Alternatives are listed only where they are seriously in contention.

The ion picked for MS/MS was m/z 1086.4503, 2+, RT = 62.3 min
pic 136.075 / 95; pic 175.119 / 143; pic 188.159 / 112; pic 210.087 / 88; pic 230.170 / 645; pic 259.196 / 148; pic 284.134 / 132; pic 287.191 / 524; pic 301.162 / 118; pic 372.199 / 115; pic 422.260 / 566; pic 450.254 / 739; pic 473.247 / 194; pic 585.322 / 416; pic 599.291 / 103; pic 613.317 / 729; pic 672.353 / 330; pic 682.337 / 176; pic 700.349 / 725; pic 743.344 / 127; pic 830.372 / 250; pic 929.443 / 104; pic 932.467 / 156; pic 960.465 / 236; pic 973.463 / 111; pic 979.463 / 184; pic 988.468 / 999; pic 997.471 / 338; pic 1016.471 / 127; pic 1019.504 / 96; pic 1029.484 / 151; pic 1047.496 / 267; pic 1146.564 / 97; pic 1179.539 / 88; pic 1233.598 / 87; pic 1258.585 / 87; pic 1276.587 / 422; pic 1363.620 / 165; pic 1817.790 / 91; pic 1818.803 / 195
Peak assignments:
| m/z | ion |
|---|---|
| 175.119 | y1 +R |
| 287.191 | b1 +[TMT6plex]-G |
| 450.254 | b2 +Y |
| 613.317 | b3 +Y |
| 700.349 | b4 +S |
| 960.465 | b6 +PY |
| 1047.496 | b7 +S |
| 1146.564 | b8 +V |
| 1233.598 | b9 +S |
| 301.162 | y3-H3PO4 |
| 372.199 | y4-H3PO4 |
| 473.247 | y5-H3PO4 |
| 682.337 | b4-H2O |
| 1029.484 | b7-H2O |
| 259.196 | a1 |
| 422.260 | a2 |
| 585.322 | a3 |
| 672.353 | a4 |
| 932.467 | a6 |
| 1019.504 | a7 |
| 136.075 | imm. Y |
| 230.170 | cleaved tag |
Candidate sequences:
1. [TMT6plex]-GYYSPYSVSGSGS[Phospho]TAGS[Phospho]R [0.45]
2. [TMT6plex]-GYYSPYSVSGS[Phospho]GSTAGS[Phospho]R [0.40]
3. [TMT6plex]-GYYSPYSVS[Phospho]GSGSTAGS[Phospho]R [0.05]
Positional isomers that this scan does not fully resolve.
Organism: Homo sapiens

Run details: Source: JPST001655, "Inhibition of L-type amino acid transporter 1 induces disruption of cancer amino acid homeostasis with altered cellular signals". The sample was prepared from Homo sapiens. Sample details: material: biliary tract cancer cells; strain: KKU-213; time: 30 min; extract: Fe(III)-IMAC phosphopeptide enrichment. The protease here was trypsin. The data come from Q Exactive.